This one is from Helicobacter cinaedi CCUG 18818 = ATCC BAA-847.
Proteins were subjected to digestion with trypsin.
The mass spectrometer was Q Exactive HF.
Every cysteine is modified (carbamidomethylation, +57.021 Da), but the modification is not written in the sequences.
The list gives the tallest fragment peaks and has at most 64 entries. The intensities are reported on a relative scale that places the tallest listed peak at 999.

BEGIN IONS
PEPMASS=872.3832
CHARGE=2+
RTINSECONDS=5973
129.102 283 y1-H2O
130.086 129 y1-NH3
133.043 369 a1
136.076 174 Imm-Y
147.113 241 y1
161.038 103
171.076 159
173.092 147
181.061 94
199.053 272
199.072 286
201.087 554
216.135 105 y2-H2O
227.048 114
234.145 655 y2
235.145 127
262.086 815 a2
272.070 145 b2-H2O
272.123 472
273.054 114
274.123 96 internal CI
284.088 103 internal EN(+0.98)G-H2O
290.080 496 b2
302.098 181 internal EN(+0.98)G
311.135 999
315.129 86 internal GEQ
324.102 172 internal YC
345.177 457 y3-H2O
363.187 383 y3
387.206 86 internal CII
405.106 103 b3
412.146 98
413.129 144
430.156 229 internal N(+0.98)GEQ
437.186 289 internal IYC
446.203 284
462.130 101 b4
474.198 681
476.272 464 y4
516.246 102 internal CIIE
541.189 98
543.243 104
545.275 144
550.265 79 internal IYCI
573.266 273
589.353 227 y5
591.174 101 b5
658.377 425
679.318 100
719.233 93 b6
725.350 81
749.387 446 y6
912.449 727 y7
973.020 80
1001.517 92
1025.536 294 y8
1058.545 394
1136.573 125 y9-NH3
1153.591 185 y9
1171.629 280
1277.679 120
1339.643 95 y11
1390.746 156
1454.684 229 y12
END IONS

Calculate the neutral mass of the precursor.
Computed: 1742.752 Da. Method: (m/z − 1.00728) × 2.

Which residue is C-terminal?
K (lysine).

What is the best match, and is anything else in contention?
CEN(+0.98)GEQIYCIIESK (99%)

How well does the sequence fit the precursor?
Computed m/z 872.3818, giving +1.6 ppm error.

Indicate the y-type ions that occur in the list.
y1, y2, y3, y4, y5, y6, y7, y8, y9, y11 and y12.

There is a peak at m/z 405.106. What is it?
m/z 405.106 = b3; the first 3 residues (CEN), charge 1+.